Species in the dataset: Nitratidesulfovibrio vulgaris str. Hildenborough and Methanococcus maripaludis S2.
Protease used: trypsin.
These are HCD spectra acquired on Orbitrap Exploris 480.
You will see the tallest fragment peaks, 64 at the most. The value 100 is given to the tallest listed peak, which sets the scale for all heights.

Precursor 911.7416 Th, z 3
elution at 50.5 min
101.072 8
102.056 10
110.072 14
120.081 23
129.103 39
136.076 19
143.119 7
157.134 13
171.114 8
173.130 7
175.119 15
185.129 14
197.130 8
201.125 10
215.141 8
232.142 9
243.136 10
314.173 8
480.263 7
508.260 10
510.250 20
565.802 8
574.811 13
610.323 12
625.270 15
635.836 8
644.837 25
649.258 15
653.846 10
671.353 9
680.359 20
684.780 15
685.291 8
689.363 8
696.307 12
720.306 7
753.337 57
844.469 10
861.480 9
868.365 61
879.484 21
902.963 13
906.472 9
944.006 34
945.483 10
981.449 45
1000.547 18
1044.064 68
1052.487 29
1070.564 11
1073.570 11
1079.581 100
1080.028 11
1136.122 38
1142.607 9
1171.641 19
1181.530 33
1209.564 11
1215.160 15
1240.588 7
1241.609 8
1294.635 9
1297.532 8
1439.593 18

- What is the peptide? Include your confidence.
  #1 GFGFVEMNDGDAGAAIEALDGADFMGR, very high

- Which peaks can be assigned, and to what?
  175.119: y1; 232.142: y2; 510.250: y4; 696.307: y6; 753.337: y7; 868.365: y8; 981.449: y9; 1052.487: y10; 1181.530: y11; 508.260: b5; 1297.532: b13; 1439.593: b15; 480.263: a5; 314.173: internal AIE; 102.056: imm. E; 120.081: imm. F

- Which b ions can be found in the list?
  b5, b13 and b15.

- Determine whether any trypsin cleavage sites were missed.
  No missed cleavages.

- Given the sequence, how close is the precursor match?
  Calculated m/z 911.7355 implies an error of +6.7 ppm.